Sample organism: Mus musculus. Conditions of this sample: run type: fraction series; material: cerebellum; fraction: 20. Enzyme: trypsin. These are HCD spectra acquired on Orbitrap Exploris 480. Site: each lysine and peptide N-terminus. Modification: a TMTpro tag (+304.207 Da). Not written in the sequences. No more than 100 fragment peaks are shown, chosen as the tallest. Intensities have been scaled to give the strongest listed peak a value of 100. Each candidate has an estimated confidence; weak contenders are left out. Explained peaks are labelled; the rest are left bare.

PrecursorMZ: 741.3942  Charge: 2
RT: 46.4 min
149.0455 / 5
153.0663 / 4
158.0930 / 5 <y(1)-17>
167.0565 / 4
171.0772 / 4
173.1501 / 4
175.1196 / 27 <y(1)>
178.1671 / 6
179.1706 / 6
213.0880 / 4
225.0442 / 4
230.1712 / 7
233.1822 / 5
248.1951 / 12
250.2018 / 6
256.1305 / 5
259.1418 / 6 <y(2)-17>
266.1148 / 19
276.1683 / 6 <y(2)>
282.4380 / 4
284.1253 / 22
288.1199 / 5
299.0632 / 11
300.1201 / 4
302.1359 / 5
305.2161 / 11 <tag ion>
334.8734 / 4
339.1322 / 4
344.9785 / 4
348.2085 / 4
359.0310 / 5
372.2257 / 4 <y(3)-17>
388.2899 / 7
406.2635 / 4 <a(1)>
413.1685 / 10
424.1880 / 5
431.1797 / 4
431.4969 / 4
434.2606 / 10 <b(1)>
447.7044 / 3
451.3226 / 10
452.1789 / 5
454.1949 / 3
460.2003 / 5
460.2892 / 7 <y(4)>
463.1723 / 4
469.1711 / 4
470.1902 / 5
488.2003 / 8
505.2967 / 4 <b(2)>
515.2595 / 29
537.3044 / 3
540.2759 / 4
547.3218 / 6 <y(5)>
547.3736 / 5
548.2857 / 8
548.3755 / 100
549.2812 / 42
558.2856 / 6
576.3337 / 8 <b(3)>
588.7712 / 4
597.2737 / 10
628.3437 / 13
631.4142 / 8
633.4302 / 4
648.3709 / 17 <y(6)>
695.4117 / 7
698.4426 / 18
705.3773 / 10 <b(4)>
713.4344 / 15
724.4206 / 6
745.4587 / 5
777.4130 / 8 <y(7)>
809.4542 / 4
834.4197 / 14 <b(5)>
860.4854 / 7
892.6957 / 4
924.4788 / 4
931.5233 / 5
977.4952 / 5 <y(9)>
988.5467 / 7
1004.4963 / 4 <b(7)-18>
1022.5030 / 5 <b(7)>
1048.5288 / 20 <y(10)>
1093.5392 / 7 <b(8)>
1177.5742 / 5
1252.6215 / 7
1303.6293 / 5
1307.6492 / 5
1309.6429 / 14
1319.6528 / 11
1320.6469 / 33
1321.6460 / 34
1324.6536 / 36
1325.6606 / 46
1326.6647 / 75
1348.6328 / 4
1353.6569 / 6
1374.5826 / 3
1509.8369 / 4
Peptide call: EAAEETSALTR
Confidence in the match: very strong
Lower-ranked matches: n/a
Mods: only the fixed ones
Theoretical neutral mass: 1480.7694 Da
Share of listed intensity explained: 18%
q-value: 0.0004
Organism: Mus musculus